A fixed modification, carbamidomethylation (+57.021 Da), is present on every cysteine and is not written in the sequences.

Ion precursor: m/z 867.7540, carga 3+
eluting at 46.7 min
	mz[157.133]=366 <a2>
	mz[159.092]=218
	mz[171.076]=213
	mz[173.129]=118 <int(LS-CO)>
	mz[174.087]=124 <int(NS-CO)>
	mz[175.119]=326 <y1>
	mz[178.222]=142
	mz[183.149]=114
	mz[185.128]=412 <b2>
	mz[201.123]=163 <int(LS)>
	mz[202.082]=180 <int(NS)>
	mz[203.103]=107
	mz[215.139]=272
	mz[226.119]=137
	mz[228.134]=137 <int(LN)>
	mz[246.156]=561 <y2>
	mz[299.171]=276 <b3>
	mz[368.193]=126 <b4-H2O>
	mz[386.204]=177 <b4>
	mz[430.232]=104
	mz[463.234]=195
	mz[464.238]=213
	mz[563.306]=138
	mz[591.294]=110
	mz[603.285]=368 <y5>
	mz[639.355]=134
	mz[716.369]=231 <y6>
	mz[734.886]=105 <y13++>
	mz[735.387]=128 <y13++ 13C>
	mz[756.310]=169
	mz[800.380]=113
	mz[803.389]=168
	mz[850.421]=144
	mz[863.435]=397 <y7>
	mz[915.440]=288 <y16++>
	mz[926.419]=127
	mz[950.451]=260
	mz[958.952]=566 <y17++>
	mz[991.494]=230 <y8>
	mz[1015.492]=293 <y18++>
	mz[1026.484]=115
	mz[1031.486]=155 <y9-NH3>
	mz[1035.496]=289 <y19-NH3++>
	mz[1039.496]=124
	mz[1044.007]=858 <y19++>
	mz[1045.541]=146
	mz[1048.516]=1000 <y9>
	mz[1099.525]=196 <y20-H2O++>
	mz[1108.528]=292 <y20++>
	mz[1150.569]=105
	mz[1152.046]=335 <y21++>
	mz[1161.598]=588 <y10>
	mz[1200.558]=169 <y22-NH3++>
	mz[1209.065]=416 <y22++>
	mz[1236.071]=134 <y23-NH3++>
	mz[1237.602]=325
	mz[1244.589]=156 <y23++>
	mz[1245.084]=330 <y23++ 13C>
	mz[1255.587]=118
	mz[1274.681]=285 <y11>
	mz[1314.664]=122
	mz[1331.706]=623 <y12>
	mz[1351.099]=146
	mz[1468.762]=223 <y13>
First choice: IANSEGLSSNCHGLLGQFLNQDAR
Est. probability: 99%
Runners-up: n/a
Elemental formula: C108H173N35O38S | Monoisotopic mass: 2600.2401 Da | Precursor mass error: +0.0 ppm | Matched intensity: 73% | Backbone bonds with an ion: 19 of 23 | From protein: Inter-alpha-trypsin inhibitor heavy chain H5 (ITIH5, Q86UX2) | Protein positions: 828-851 | Observed mass: 2600.240 Da | Cleavage: one end was not made by the enzyme | Order not fixed by the main ion series: S9-C11, N20-D22

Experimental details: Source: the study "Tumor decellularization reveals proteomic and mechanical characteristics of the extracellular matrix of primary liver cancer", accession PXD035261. Organism of origin: Homo sapiens. Peptides were produced with trypsin as the protease. The peptide ions were fragmented by HCD; the mass spectrometer was Orbitrap Fusion Lumos.